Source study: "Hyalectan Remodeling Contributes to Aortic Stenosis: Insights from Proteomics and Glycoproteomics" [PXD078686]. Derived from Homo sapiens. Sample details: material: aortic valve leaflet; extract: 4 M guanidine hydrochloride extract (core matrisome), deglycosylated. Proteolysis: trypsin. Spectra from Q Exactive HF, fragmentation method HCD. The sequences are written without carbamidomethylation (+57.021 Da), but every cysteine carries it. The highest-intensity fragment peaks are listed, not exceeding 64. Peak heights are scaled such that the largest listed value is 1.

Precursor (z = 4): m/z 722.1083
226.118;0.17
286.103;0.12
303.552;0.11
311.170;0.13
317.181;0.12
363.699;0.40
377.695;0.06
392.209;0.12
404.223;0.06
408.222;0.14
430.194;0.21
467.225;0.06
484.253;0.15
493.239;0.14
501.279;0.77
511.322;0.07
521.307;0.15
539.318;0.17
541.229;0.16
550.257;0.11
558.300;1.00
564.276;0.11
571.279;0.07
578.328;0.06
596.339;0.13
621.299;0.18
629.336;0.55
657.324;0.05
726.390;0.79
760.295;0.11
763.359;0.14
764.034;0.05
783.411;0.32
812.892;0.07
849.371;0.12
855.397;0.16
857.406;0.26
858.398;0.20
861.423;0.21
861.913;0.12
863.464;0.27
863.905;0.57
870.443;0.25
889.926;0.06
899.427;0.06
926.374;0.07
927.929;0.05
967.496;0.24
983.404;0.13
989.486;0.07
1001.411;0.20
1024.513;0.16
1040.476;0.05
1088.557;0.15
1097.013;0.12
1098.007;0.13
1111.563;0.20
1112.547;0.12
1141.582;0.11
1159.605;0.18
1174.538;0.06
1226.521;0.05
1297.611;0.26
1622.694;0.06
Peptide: no peptide assigned